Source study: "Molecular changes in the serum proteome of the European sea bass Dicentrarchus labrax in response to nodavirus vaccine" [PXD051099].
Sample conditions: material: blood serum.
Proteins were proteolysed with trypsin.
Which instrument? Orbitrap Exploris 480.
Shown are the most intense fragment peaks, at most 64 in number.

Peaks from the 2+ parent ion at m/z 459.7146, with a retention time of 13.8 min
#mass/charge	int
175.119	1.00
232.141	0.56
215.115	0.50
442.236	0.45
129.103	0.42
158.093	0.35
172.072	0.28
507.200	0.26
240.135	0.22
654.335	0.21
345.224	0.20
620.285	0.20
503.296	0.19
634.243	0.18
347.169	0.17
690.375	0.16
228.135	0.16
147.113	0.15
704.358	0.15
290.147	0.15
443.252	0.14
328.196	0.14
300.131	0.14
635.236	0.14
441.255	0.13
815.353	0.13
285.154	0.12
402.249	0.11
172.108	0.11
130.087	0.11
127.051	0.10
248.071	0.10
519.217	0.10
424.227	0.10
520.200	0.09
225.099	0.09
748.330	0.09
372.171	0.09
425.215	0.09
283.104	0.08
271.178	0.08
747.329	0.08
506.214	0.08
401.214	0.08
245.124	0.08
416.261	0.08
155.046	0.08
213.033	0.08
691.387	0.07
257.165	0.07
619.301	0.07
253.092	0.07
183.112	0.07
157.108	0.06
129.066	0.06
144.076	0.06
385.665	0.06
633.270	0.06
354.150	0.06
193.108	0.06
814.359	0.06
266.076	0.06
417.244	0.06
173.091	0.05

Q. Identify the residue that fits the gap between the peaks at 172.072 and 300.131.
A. The residue matching the gap of 128.059 is glutamine (Q), residue mass 128.059.

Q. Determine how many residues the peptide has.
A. 8 residues long.

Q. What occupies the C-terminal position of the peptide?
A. The residue is arginine (R).

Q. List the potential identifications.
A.
#1 NGQIC[Carbamidomethyl]NGR | 0.95

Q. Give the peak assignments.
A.
  175.12 y1 +R
  232.14 y2 +G
  506.21 y4 +C[Carbamidomethyl]N
  619.30 y5 +I
  172.07 b2 +NG
  300.13 b3 +Q
  157.11 y1-H2O
  158.09 y1-NH3
  215.12 y2-NH3
  155.05 b2-NH3
  283.10 b3-NH3
  144.08 a2
Apparently also in the isolation window: GNIDNDDR/2 at m/z 459.70, with b3 285.15, y2 290.15, y4 519.22, y5 634.24, y6 747.33